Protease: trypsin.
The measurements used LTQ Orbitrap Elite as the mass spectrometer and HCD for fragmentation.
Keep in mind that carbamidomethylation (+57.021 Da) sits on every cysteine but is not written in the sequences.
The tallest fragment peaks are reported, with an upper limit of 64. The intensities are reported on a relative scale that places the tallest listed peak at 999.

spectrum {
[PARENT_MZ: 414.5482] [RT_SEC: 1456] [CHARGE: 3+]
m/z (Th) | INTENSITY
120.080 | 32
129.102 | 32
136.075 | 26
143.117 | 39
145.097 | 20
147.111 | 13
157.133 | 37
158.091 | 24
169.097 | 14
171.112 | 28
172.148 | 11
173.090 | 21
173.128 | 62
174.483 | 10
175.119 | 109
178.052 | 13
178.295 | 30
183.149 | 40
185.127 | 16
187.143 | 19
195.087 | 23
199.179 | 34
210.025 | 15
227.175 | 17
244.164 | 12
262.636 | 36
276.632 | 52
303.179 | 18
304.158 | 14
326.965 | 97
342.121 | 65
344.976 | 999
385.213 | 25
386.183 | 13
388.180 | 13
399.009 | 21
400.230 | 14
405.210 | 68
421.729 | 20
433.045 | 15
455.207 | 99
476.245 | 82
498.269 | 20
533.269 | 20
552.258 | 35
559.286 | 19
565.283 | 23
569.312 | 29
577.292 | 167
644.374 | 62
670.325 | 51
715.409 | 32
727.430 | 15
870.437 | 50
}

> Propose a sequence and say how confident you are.
GHM[+15.9949]LPITATER
Confidence in the match: almost certain

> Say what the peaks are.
{"175.119": "y1", "304.158": "y2", "405.210": "y3", "476.245": "y4", "577.292": "y5", "195.087": "b2", "342.121": "b3", "455.207": "b4", "552.258": "b5", "276.632": "b5^2+", "158.091": "y1-NH3", "388.180": "y3-NH3", "559.286": "y5-H2O", "385.213": "y7-H2O^2+"}

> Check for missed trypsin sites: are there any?
None were missed.

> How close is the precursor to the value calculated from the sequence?
The deviation from the calculated m/z of 414.5484 is -0.5 ppm.